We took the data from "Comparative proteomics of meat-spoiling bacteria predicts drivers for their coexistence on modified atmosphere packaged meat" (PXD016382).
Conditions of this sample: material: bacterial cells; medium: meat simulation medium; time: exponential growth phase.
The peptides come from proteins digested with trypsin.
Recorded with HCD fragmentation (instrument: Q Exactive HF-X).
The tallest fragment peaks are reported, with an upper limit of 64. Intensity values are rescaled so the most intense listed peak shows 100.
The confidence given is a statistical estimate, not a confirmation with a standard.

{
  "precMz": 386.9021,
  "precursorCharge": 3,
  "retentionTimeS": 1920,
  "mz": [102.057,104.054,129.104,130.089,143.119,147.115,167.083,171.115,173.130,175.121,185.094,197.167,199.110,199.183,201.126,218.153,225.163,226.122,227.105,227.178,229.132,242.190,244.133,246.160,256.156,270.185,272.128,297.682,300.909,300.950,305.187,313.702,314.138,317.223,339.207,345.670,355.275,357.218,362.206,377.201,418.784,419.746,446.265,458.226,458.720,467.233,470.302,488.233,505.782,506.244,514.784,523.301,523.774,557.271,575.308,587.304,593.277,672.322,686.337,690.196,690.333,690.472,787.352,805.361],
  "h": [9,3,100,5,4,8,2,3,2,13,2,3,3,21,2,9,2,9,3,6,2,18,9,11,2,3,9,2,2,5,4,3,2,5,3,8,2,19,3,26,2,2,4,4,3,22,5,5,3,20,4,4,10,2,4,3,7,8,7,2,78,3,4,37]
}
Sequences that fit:
1) LKLTQEEVAK (prob. 0.99)
Modified residues: none; Molecular formula: C51H91N13O17; Calculated monoisotopic mass: 1157.6656 Da; Mass error: +16.3 ppm; Share of listed intensity explained: 33%; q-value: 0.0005
Fragment matches:
147.115,y(1) +K
218.153,y(2) +A
317.223,y(3) +V
446.265,y(4) +E
575.308,y(5) +E
523.301,y(9)²⁺
242.190,b(2) +LK
355.275,b(3) +L
357.218,b(6)²⁺ +TQE
129.104,y(1)-H2O
130.089,y(1)-NH3
201.126,y(2)-NH3
225.163,b(2)-NH3
102.057,imm E
Likely interfering peptide: ILKDPSEMAR/3 at m/z 387.21, with y(1) 175.121, b(2) 227.178, y(2) 246.160, y(3) 377.201, b(4) 470.302, y(4) 506.244, y(5) 593.277, y(6) 690.333, y(7) 805.361